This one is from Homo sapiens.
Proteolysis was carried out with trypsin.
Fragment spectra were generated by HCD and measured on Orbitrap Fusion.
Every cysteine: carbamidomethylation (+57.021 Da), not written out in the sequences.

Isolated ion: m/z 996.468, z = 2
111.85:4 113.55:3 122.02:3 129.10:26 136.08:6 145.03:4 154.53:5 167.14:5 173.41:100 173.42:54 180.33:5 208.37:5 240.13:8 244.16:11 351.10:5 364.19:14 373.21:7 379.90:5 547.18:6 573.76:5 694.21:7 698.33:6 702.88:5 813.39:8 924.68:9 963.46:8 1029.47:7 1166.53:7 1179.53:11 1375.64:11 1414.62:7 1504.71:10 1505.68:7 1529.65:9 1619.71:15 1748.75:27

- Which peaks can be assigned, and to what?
  y2 = 244.16, y3 = 373.21, y7 = 813.39, y9 = 1029.47, y10 = 1166.53, y13 = 1529.65, b3 = 364.19, b8 = 963.46, b10 = 1179.53, b12 = 1375.64, b13 = 1504.71, b14 = 1619.71, b15 = 1748.75, y6-H2O = 698.33, imm. Y = 136.08

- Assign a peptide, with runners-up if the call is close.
  SLYVAEYHSEPVEDEKP
Conf.: 99%

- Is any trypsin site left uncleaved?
  No, none.

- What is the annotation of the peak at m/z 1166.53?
  What appears at m/z 1166.53 is y10, namely the last 10 residues (HSEPVEDEKP), charge 1+.